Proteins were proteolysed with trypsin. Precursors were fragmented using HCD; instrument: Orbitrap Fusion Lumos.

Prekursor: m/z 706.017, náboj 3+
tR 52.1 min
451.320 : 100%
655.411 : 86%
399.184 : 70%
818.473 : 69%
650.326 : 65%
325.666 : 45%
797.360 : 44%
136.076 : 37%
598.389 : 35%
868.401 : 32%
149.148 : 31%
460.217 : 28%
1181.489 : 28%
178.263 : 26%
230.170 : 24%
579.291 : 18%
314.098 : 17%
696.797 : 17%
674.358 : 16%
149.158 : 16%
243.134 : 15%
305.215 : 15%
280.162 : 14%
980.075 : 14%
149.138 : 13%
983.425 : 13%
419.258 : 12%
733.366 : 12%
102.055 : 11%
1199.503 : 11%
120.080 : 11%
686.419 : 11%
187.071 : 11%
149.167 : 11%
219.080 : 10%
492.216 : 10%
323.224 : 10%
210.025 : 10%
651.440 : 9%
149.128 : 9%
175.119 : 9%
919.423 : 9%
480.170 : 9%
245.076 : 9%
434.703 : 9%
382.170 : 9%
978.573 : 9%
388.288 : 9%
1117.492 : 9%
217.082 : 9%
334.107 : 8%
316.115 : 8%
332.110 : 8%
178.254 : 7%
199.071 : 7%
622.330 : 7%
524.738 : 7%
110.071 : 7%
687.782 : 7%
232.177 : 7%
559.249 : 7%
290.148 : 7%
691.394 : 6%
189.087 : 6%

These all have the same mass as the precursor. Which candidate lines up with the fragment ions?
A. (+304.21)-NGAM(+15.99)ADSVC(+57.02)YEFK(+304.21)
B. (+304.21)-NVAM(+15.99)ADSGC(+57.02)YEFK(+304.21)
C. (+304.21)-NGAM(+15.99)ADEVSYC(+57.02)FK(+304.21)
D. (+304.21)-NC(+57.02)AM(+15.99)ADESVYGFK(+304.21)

(D)
b and y ions with a match: 3 for A, 3 for B, 3 for C and 11 for D.

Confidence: 0.99
Peak identities: 102.055 -> Imm-E, 120.080 -> Imm-F, 136.076 -> Imm-Y, 187.071 -> int(AD), 189.087 -> int(ES-CO), 199.071 -> int(ES-H2O), 217.082 -> int(ES), 219.080 -> int(AM(+15.99)), 245.076 -> int(DE), 305.215 -> whole tag, 314.098 -> int(DES-H2O), 316.115 -> int(ADE), 332.110 -> int(DES), 334.107 -> int(M(+15.99)AD), 419.258 -> b(1), 451.320 -> y(1), 579.291 -> b(2), 598.389 -> y(2), 622.330 -> a(3), 650.326 -> b(3), 655.411 -> y(3), 733.366 -> b(4)-CH4SO, 797.360 -> b(4), 818.473 -> y(4), 868.401 -> b(5), 919.423 -> b(6)-CH4SO, 983.425 -> b(6), 1181.489 -> b(8)-H2O, 1199.503 -> b(8)